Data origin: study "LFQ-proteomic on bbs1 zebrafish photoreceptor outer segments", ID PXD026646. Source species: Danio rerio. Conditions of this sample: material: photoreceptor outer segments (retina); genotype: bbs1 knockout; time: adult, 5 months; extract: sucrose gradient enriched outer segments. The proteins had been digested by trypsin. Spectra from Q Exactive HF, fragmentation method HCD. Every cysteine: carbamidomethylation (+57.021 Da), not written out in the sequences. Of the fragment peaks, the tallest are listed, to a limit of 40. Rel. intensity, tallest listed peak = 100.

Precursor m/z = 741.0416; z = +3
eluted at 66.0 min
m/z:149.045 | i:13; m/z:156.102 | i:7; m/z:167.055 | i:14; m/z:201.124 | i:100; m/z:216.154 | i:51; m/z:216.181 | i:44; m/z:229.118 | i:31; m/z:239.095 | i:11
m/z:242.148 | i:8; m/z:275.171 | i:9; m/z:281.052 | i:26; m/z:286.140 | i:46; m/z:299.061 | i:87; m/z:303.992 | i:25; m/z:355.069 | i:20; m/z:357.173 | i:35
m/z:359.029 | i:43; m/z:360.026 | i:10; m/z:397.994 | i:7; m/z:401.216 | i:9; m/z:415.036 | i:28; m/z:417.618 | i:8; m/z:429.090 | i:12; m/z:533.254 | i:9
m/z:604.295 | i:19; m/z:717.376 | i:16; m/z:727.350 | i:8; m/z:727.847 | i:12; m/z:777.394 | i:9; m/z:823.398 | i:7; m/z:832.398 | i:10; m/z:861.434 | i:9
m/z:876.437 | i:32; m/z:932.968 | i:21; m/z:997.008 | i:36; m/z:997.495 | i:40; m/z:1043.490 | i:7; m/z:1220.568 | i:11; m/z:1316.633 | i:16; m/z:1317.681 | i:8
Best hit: DLGAIAQVHAENGDIIAEEQK
P(correct): 99%
Formula: C94H153N27O35 | Calculated mass: 2220.1022 Da | Precursor mass error: +0.3 ppm | From protein: Dihydropyrimidinase-related protein 2 (dpysl2a, A0A8M1RM42) | Residues: 191-211 | Residues whose order the peaks leave open: D1-L2, A6-V8, A10-I15, Q20-K21
Peak labels: 201.124 [a2] | 229.118 [b2] | 242.148 [internal LGA] | 275.171 [y2] | 286.140 [b3] | 357.173 [b4] | 533.254 [y4] | 604.295 [y5] | 717.376 [y6] | 727.350 [y13^2] | 727.847 [y13^2 13C] | 832.398 [y15-NH3^2] | 876.437 [y16^2] | 932.968 [y17^2] | 997.008 [y19^2] | 1316.633 [y12]